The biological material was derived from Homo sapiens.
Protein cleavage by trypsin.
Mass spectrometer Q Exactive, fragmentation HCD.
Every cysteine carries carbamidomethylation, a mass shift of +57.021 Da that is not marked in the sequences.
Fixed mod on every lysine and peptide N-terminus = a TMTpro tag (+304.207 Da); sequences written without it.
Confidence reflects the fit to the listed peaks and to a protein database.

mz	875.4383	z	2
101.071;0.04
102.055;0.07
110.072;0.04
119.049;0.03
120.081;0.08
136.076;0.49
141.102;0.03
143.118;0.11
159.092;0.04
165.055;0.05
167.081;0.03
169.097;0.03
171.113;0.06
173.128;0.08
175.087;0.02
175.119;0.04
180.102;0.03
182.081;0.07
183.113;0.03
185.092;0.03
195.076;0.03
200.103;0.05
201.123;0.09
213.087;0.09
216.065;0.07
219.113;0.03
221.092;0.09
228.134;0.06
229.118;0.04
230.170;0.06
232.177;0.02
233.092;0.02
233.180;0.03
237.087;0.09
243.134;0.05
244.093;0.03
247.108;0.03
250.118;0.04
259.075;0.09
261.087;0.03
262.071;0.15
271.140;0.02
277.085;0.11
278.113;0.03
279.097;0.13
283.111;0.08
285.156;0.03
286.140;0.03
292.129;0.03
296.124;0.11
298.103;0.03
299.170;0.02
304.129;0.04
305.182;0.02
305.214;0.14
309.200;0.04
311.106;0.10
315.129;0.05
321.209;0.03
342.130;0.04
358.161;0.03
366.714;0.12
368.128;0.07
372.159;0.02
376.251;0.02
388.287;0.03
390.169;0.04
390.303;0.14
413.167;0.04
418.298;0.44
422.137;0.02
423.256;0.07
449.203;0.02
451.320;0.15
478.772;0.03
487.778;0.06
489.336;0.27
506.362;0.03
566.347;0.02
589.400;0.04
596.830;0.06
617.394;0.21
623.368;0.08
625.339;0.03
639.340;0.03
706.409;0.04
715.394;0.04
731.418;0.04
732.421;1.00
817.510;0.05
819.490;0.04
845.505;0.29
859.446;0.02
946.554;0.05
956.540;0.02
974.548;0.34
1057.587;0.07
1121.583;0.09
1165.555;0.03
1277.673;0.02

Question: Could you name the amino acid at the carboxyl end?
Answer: Tyrosine [Y].

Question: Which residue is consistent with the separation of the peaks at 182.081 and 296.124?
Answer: The separation is 114.043, consistent with asparagine (N) at residue mass 114.043.

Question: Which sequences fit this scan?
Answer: IAQDLEM[Oxidation]YGINY
Probability correct: 99%

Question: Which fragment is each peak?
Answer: immonium Q 101.071 | immonium E 102.055 | immonium Y 136.076 | internal GI-CO 143.118 | internal GI 171.113 | y(1) 182.081 | internal AQ 200.103 | internal DL-CO 201.123 | internal YG 221.092 | internal IN 228.134 | internal DL 229.118 | internal LE 243.134 | internal QD 244.093 | internal EM[Oxidation]-H2O 259.075 | internal EM[Oxidation] 277.085 | y(2)-H2O 278.113 | y(2)-NH3 279.097 | internal M[Oxidation]Y-CO 283.111 | internal GIN 285.156 | y(2) 296.124 | cleaved tag 305.214 | internal M[Oxidation]Y 311.106 | internal AQD 315.129 | internal DLE 358.161 | internal M[Oxidation]YG 368.128 | internal LEM[Oxidation]-H2O 372.159 | internal LEM[Oxidation] 390.169 | a(1) 390.303 | b(1) 418.298 | y(4)-NH3 449.203 | b(2) 489.336 | a(3) 589.400 | b(3) 617.394 | b(4)-NH3 715.394 | b(4) 732.421 | a(5) 817.510 | b(5) 845.505 | a(6) 946.554 | b(6)-H2O 956.540 | b(6) 974.548 | b(7)-CH4SO 1057.587 | b(7) 1121.583 | b(9)-CH4SO 1277.673

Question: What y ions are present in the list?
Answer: y1 and y2.

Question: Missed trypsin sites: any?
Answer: No.